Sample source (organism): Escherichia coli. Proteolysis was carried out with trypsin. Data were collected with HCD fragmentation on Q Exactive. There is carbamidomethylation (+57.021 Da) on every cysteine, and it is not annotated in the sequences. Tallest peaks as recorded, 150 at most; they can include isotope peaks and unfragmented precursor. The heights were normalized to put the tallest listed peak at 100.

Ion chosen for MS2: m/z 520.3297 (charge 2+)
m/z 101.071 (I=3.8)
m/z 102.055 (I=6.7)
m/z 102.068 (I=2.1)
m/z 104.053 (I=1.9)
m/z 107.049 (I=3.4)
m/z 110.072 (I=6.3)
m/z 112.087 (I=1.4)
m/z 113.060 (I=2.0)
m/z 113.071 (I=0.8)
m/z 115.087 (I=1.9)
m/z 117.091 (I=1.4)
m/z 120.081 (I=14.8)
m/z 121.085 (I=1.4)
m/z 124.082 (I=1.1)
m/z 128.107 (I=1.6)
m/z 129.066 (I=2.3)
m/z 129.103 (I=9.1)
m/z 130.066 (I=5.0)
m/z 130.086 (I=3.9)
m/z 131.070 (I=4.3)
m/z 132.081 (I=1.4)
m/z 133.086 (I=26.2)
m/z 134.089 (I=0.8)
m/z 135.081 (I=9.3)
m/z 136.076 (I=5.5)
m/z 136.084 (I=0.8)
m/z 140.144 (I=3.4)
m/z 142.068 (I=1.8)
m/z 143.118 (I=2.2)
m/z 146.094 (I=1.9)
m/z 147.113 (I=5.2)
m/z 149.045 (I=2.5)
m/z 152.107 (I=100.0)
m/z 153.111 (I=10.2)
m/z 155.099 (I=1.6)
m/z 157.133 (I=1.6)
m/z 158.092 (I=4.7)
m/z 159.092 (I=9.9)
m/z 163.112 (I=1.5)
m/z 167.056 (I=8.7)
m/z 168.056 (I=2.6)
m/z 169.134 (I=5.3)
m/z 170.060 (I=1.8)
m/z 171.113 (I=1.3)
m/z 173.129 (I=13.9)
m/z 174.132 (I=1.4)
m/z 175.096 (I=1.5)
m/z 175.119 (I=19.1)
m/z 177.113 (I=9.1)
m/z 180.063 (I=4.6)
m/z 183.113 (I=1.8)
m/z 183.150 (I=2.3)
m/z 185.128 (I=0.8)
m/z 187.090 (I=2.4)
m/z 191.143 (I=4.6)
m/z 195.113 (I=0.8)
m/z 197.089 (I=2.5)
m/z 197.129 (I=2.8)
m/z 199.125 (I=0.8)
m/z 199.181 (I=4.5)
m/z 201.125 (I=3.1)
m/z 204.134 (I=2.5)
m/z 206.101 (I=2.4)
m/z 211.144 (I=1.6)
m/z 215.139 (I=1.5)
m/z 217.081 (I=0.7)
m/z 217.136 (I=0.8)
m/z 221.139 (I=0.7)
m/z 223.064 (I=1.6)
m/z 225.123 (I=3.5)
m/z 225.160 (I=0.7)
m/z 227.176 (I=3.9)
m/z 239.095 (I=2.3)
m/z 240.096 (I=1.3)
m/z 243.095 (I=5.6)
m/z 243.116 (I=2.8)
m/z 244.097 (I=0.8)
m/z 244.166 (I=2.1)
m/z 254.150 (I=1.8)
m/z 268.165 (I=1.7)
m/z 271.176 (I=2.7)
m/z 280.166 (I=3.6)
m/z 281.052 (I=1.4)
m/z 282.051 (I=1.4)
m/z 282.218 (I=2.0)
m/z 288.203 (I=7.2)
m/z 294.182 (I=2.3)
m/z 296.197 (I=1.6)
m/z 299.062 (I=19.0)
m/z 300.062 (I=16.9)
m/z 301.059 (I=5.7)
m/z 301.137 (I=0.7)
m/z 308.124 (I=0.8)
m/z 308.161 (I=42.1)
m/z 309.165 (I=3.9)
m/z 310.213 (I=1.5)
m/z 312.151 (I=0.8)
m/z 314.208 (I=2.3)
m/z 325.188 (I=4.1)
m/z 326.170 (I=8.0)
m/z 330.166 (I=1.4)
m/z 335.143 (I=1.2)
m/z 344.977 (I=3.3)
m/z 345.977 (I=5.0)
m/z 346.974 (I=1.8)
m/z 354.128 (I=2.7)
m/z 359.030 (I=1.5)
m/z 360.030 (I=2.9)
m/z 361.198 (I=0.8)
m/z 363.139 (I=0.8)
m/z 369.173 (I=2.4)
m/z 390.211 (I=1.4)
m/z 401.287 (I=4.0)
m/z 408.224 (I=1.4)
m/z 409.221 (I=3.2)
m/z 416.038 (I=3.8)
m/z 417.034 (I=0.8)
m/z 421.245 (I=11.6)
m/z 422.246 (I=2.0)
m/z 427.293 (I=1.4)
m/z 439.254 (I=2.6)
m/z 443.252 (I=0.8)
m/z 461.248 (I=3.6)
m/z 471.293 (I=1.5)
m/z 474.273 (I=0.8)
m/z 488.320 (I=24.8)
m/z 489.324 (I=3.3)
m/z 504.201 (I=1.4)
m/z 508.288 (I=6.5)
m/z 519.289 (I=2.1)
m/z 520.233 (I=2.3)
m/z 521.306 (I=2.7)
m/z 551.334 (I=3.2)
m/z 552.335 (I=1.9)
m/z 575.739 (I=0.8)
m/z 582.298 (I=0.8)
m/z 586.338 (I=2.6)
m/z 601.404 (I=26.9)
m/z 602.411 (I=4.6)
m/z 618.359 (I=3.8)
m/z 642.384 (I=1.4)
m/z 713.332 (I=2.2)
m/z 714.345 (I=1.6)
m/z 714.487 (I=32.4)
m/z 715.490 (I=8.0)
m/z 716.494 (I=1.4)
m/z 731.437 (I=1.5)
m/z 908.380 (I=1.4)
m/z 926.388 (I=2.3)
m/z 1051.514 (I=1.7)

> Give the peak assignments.
102.055 a1, 112.087 R-NH3 immonium, 158.092 y1-NH3, 175.119 y1, 271.176 y2-NH3, 288.203 y2, 296.197 internal-LLS-H2O, 308.161 b2-H2O, 309.165 b2-H2O isotope, 314.208 internal-LLS, 326.170 b2, 401.287 y3, 421.245 b3-H2O, 422.246 b3-H2O isotope, 427.293 internal-LLSL, 439.254 b3, 471.293 y4-NH3, 488.320 y4, 489.324 y4 isotope, 601.404 y5, 602.411 y5 isotope, 714.487 y6, 715.490 y6 isotope, 716.494 y6 2nd isotope

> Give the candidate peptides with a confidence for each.
EK[Crotonyl]LLSLLR
Assignment confidence: secure, 99%
Could also be: none